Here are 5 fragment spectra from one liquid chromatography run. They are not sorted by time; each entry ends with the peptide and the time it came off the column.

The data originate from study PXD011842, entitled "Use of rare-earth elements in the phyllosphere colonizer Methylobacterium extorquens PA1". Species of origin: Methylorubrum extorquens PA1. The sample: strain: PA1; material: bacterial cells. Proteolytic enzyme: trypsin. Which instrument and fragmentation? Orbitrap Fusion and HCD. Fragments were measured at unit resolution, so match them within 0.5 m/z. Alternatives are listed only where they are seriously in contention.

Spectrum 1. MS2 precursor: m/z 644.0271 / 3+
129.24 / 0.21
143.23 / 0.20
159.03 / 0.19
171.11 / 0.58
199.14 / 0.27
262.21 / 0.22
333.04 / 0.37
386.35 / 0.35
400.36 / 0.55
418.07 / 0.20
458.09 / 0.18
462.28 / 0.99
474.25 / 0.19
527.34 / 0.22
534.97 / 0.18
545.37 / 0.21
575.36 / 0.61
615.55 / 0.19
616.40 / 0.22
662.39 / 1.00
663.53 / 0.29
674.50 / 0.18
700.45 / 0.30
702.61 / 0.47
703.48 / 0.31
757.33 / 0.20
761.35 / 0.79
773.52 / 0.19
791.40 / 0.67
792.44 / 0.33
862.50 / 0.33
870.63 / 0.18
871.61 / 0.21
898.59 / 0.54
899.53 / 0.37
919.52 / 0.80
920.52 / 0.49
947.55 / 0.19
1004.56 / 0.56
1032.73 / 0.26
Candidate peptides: {"VVLKDFPVLGAESLEASR": "high"}
Fragment matches:
* 262.21 = y2
* 333.04 = y3
* 462.28 = y4
* 575.36 = y5
* 662.39 = y6
* 791.40 = y7
* 862.50 = y8
* 919.52 = y9
* 199.14 = b2
* 702.61 = b6
* 400.36 = b7++
* 898.59 = b8
* 534.97 = b10++
* 773.52 = y7-H2O
* 171.11 = a2
* 674.50 = a6
* 870.63 = a8
* 663.53 = y6 13C
* 792.44 = y7 13C
* 899.53 = b8 13C
* 920.52 = y9 13C
RT: 73.3 min

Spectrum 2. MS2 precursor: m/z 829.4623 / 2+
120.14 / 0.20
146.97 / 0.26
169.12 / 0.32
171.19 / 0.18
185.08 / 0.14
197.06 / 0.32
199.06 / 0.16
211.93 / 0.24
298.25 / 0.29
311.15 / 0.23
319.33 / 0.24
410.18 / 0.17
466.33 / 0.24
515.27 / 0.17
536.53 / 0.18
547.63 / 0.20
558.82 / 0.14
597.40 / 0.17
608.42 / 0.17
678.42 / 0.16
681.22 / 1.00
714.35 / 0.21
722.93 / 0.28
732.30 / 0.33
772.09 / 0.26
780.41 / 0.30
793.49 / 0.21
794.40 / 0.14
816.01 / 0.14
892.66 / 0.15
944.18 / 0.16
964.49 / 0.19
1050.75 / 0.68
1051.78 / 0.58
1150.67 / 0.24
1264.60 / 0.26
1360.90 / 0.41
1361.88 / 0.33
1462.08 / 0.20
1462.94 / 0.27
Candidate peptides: {"VPTPNVSAVDLVFTAK": "high"}
Fragment matches:
* 146.97 = y1
* 319.33 = y3
* 466.33 = y4
* 793.49 = y7
* 892.66 = y8
* 1050.75 = y10
* 1360.90 = y13
* 681.22 = y13++
* 1462.08 = y14
* 780.41 = y15++
* 197.06 = b2
* 298.25 = b3
* 608.42 = b6
* 169.12 = a2
* 678.42 = y6 or b7-NH3
* 120.14 = immonium F
* 1051.78 = y10 13C
* 1361.88 = y13 13C
RT: 81.1 min

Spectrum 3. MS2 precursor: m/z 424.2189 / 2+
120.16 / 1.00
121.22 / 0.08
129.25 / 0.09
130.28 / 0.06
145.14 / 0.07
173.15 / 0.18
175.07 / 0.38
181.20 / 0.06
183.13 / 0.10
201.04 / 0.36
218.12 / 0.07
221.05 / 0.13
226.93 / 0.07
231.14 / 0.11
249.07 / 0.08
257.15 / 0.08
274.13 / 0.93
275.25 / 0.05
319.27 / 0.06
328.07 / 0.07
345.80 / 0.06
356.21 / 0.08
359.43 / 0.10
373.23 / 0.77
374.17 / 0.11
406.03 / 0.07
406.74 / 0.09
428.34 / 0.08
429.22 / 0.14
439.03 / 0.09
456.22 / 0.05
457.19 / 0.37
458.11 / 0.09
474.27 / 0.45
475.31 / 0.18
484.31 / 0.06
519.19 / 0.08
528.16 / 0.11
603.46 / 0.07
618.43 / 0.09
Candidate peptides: {"[Gln->pyro-Glu]-QDFTVVR": "high"}
Fragment matches:
* 175.07 = y1
* 274.13 = y2
* 373.23 = y3
* 474.27 = y4
* 226.93 = b2
* 257.15 = y2-NH3
* 456.22 = y4-H2O
* 603.46 = y5-H2O
* 457.19 = b4-H2O
* 120.16 = immonium F
* 475.31 = y4 13C
RT: 60.5 min

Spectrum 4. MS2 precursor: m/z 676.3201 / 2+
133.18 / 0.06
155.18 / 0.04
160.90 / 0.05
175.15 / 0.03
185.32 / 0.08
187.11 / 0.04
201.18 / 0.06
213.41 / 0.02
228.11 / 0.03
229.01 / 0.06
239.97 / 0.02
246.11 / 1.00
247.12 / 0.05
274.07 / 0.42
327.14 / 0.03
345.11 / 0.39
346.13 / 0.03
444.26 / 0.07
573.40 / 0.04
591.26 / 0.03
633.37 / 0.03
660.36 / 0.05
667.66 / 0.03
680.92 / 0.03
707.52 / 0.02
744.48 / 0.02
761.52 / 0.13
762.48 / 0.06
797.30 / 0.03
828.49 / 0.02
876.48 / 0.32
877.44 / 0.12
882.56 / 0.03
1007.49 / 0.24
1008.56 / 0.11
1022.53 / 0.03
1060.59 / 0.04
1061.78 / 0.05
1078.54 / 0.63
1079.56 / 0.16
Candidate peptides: {"C[Carbamidomethyl]IAMDTSEGLVR": "high"}
Fragment matches:
* 175.15 = y1
* 444.26 = y4
* 573.40 = y5
* 660.36 = y6
* 761.52 = y7
* 876.48 = y8
* 1007.49 = y9
* 1078.54 = y10
* 345.11 = b3
* 591.26 = b5
* 185.32 = y3-H2O++
* 744.48 = y7-NH3
* 327.14 = b3-H2O
* 133.18 = a1
* 246.11 = a2
* 274.07 = b2 or y2
* 762.48 = y7 13C
* 877.44 = y8 13C
* 1008.56 = y9 13C
* 1079.56 = y10 13C
RT: 50.5 min

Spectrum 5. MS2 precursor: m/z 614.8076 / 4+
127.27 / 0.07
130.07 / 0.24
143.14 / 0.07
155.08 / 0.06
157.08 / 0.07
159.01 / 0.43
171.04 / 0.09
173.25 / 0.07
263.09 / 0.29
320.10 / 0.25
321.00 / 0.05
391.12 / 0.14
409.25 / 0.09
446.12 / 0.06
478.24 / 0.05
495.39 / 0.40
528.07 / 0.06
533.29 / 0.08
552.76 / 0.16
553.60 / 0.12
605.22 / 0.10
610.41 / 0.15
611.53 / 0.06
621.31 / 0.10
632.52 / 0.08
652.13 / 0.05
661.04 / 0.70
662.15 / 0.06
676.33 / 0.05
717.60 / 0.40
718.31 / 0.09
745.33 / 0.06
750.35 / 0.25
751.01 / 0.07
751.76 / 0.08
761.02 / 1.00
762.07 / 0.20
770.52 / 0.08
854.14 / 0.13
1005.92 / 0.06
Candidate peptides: {"HGLTPDEWSITDDGLMMLIRR": "high"}
Fragment matches:
* 495.39 = y8++
* 552.76 = y9++
* 661.04 = y11++
* 717.60 = y12++
* 761.02 = y13++
* 854.14 = y14++
* 409.25 = b4
* 621.31 = b6
* 750.35 = b7
* 157.08 = y1-H2O
* 391.12 = b4-H2O
* 478.24 = a5
* 159.01 = immonium W
RT: 90.5 min